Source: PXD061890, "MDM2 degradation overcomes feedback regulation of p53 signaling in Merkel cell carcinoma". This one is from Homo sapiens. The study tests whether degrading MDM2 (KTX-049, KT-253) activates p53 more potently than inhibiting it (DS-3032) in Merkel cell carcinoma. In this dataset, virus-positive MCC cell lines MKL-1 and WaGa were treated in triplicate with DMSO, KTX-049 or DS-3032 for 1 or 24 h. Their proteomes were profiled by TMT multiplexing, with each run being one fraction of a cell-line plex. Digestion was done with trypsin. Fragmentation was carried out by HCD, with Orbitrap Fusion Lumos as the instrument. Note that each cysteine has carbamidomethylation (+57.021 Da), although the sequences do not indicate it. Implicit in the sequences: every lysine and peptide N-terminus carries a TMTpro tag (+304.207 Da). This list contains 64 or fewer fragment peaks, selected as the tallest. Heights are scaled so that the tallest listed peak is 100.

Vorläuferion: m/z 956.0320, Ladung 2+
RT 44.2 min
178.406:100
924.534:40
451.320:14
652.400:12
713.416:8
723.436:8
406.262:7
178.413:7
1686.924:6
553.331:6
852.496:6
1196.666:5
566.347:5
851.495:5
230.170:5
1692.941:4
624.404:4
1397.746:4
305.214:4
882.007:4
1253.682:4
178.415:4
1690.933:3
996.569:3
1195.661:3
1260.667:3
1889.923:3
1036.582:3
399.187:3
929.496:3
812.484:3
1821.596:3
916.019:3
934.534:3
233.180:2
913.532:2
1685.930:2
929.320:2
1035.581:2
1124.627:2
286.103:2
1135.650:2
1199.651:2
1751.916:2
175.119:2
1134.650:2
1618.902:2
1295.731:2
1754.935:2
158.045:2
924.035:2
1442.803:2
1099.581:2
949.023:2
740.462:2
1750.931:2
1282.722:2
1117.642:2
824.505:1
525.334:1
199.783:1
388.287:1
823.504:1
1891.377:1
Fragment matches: 451.320 -> y1 | 652.400 -> b3 | 713.416 -> y3 | 723.436 -> b4 | 406.262 -> b1 | 553.331 -> b2 | 566.347 -> y2 | 851.495 -> b5 | 624.404 -> a3 | 305.214 -> cleaved tag | 996.569 -> y6-CH4SO | 1195.661 -> y8-CH4SO | 812.484 -> y4 | 934.534 -> b6-CH4SO | 913.532 -> y5 | 1035.581 -> b7-CH4SO | 1124.627 -> y7-CH4SO | 1135.650 -> b8-CH4SO isotope | 1134.650 -> b8-CH4SO | 924.035 -> prec-CH4SO 2+ | 1099.581 -> b7 | 525.334 -> a2 | 823.504 -> a5
Sequence: TFVAQM(ox)TVFDK (prob. 99%)
Formula: C75[13C]14H141N15[15N]4O24S | Calculated mass: 1910.0469 Da | Mass error: +1.3 ppm | Explained intensity: 29% | Cleavages seen: 10 of 10 | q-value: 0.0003 | Protein match: Polycomb protein SUZ12 (SUZ12, Q15022) | Position in protein: 294-304 | Species: Homo sapiens | Measured neutral mass: 1910.049 Da | Residues whose order the peaks leave open: none